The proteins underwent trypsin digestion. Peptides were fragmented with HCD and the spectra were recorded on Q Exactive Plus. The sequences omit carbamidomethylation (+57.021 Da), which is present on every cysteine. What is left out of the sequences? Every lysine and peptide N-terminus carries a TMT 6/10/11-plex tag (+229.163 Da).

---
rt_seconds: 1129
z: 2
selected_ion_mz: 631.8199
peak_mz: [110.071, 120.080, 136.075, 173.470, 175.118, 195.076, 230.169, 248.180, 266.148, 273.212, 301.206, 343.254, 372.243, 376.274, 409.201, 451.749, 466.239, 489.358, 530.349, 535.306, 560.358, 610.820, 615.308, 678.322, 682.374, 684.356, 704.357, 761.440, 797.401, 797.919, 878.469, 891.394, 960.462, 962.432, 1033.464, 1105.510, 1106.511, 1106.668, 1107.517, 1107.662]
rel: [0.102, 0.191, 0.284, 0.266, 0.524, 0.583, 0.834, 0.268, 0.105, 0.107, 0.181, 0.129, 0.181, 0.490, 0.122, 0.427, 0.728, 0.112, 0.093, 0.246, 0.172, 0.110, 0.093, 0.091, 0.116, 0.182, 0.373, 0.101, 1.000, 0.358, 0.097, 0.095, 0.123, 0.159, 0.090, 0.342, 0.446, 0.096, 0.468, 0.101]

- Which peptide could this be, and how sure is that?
  AAYFDYQR - 99%

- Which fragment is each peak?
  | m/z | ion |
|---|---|
| 120.08 | imm. F |
| 136.08 | imm. Y |
| 175.12 | y1 |
| 230.17 | whole tag |
| 273.21 | a1 |
| 301.21 | b1 |
| 372.24 | b2 |
| 466.24 | y3 |
| 535.31 | b3 |
| 682.37 | b4 |
| 797.40 | b5 |
| 891.39 | y6 |
| 960.46 | b6 |
| 962.43 | y7 |